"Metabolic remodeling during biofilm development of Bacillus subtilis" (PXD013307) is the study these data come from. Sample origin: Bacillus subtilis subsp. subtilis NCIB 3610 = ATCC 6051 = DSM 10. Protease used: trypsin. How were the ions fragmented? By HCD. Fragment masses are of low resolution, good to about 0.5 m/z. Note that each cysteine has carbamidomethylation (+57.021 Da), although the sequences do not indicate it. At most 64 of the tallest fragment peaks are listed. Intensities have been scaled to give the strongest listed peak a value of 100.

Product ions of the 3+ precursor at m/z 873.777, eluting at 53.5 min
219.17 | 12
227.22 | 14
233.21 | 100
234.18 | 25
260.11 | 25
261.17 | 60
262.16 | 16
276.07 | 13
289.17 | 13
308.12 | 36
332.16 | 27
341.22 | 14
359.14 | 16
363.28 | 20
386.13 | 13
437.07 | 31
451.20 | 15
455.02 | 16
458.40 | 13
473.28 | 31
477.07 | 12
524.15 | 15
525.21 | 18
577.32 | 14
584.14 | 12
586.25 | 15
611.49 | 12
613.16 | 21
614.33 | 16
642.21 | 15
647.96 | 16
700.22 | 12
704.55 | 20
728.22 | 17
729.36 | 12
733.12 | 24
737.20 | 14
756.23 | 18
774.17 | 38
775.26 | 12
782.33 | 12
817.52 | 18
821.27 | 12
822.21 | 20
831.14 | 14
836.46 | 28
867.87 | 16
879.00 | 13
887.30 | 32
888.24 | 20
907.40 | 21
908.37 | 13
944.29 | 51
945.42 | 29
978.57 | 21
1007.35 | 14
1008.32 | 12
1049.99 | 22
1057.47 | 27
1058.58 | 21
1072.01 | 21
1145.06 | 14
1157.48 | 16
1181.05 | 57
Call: FIAFGAEELGLLGSSHYVDHLSEK
Assignment confidence: good, 90%
Modifications: none | Elemental formula: C120H179N29O37 | Calculated mass: 2618.3017 Da | Matched intensity: 24% | Cleavages seen: 7 of 23 | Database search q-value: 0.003 | Measured neutral mass: 2618.309 Da | Residues the ladder does not order: F1-I2, F4-L9, G10-V18, H20-L21, E23-K24
Explained peaks:
219.17 | 12 <n/a>
227.22 | 14 <n/a>
233.21 | 100 <a2>
234.18 | 25 <n/a>
260.11 | 25 <n/a>
261.17 | 60 <b2>
262.16 | 16 <n/a>
276.07 | 13 <y2>
289.17 | 13 <n/a>
308.12 | 36 <n/a>
332.16 | 27 <b3>
341.22 | 14 <n/a>
359.14 | 16 <n/a>
363.28 | 20 <y3>
386.13 | 13 <n/a>
437.07 | 31 <n/a>
451.20 | 15 <n/a>
455.02 | 16 <n/a>
458.40 | 13 <n/a>
473.28 | 31 <n/a>
477.07 | 12 <n/a>
524.15 | 15 <n/a>
525.21 | 18 <n/a>
577.32 | 14 <n/a>
584.14 | 12 <n/a>
586.25 | 15 <n/a>
611.49 | 12 <n/a>
613.16 | 21 <y5>
614.33 | 16 <n/a>
642.21 | 15 <n/a>
647.96 | 16 <n/a>
700.22 | 12 <n/a>
704.55 | 20 <n/a>
728.22 | 17 <y6>
729.36 | 12 <n/a>
733.12 | 24 <n/a>
737.20 | 14 <n/a>
756.23 | 18 <n/a>
774.17 | 38 <n/a>
775.26 | 12 <n/a>
782.33 | 12 <b22^3>
817.52 | 18 <n/a>
821.27 | 12 <y15^2>
822.21 | 20 <n/a>
831.14 | 14 <n/a>
836.46 | 28 <n/a>
867.87 | 16 <precursor-18^3>
879.00 | 13 <n/a>
887.30 | 32 <n/a>
888.24 | 20 <n/a>
907.40 | 21 <n/a>
908.37 | 13 <n/a>
944.29 | 51 <n/a>
945.42 | 29 <n/a>
978.57 | 21 <b9>
1007.35 | 14 <n/a>
1008.32 | 12 <n/a>
1049.99 | 22 <n/a>
1057.47 | 27 <n/a>
1058.58 | 21 <n/a>
1072.01 | 21 <n/a>
1145.06 | 14 <y21^2>
1157.48 | 16 <n/a>
1181.05 | 57 <n/a>